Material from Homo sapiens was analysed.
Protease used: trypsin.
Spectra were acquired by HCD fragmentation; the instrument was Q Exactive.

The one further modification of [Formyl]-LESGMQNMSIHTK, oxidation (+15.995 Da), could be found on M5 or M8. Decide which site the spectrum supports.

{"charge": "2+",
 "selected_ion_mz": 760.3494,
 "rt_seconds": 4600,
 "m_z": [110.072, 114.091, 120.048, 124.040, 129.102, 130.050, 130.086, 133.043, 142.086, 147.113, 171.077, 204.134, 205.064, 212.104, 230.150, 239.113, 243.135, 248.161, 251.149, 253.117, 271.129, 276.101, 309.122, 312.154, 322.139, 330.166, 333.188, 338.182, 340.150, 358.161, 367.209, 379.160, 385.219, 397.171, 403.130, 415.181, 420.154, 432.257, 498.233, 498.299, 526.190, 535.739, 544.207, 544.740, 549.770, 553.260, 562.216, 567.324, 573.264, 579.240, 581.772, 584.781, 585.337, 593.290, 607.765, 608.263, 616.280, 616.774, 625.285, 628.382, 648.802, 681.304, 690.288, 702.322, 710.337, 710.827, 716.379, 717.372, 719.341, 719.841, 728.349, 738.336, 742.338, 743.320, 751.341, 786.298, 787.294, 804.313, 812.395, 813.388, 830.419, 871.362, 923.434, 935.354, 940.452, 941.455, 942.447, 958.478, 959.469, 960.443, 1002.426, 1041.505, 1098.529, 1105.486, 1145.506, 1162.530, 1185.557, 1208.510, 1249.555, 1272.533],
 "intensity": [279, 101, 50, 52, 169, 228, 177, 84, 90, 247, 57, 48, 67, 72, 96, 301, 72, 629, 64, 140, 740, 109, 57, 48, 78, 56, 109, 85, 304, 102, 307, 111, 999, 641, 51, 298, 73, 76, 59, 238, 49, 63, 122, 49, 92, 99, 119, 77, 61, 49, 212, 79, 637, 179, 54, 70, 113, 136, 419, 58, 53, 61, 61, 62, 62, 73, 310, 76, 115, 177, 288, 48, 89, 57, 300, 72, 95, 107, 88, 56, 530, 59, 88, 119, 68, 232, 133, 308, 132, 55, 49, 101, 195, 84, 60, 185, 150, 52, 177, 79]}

The modification is on M5: [Formyl]-LESGM[Oxidation]QNMSIHTK. M5, not M8, is consistent with y6 at 716.379, y7 at 830.419 and y8 at 958.478.

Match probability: 90%
Interpreted peaks:
147.113 y1
248.161 y2
385.219 y3
498.299 y4
585.337 y5
716.379 y6
830.419 y7
958.478 y8
553.260 y9^2
1162.530 y10
581.772 y10^2
1249.555 y11
625.285 y11^2
142.086 b1
271.129 b2
358.161 b3
415.181 b4
562.216 b5
804.313 b7
935.354 b8
1272.533 b11
129.102 y1-18
130.086 y1-17
230.150 y2-18
367.209 y3-18
567.324 y5-18
812.395 y7-18
813.388 y7-17
940.452 y8-18
941.455 y8-17
544.740 y9-17^2
1098.529 y10-64
1145.506 y10-17
549.770 y10-64^2
573.264 y10-17^2
593.290 y11-64^2
616.280 y11-18^2
616.774 y11-17^2
681.304 y12-17^2
253.117 b2-18
340.150 b3-18
397.171 b4-18
544.207 b5-18
786.298 b7-18
787.294 b7-17
871.362 b8-64
114.091 a1
243.135 a2
330.166 a3
728.349 precursor-64^2
751.341 precursor-18^2
205.064 int. GM[Oxidation]
239.113 int. HT
251.149 int. IH
276.101 int. M[Oxidation]Q
338.182 int. SIH
420.154 int. SGM[Oxidation]Q
110.072 imm H